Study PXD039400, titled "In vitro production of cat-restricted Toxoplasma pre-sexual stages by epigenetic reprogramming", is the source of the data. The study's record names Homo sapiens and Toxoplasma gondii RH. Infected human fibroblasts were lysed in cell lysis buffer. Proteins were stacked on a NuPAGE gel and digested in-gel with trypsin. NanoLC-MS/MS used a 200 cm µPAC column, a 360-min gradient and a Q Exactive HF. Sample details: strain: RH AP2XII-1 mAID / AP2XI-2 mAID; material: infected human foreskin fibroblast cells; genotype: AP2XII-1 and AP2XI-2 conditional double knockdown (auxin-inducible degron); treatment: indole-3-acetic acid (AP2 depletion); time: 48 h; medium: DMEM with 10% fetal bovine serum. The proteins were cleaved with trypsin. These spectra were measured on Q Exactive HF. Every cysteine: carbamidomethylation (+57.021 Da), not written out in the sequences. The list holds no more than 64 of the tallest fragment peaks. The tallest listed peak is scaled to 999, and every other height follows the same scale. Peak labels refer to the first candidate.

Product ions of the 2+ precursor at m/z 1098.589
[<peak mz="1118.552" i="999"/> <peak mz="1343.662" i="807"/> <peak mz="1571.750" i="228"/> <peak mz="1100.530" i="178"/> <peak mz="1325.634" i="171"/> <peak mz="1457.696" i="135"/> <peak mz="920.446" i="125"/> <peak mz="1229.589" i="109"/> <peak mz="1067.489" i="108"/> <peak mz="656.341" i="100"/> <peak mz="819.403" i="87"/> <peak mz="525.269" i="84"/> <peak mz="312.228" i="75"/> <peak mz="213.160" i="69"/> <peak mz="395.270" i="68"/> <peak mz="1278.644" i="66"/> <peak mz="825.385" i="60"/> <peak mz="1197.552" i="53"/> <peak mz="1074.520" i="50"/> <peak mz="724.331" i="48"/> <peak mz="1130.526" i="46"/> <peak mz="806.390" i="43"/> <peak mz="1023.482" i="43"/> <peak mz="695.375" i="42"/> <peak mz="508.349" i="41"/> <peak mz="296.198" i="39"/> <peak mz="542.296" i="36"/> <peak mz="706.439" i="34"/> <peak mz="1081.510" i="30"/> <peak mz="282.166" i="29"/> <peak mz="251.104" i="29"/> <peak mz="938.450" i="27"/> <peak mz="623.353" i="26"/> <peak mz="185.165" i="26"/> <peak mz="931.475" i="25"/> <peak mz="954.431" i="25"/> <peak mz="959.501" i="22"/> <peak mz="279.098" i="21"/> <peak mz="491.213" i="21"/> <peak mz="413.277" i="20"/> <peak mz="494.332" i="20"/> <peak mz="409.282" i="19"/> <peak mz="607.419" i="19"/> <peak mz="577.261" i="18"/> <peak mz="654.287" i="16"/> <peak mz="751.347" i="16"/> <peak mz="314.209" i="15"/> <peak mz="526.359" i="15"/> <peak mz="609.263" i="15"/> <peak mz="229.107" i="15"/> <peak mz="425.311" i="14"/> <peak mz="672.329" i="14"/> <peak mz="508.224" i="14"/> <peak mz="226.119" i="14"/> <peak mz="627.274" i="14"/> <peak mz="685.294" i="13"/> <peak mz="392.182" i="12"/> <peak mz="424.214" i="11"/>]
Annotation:
m/z 542.296: y_4
m/z 656.341: y_5 +N
m/z 819.403: y_6 +Y
m/z 920.446: y_7 +T
m/z 1118.552: y_9 +PT
m/z 1343.662: y_11 +PQ
m/z 672.329: y_11^2+
m/z 1457.696: y_12 +N
m/z 1571.750: y_13 +N
m/z 213.160: b_2 +VL
m/z 312.228: b_3 +V
m/z 425.311: b_4 +I
m/z 526.359: b_5 +T
m/z 525.269: y_4-NH3
m/z 1100.530: y_9-H2O
m/z 1229.589: y_10-NH3
m/z 508.349: b_5-H2O
m/z 607.419: b_6-H2O
m/z 185.165: a_2
m/z 226.119: int. PQ
m/z 296.198: int. VIT-H2O
m/z 314.209: int. VIT
m/z 413.277: int. VITV
m/z 577.261: int. PTTYN
m/z 724.331: int. PTTYNF
Peptide candidates:
  VLVITVNNPQPTTYNFTFK - confident, 99%
Mods: none; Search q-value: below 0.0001; Protein's organism: Toxoplasma gondii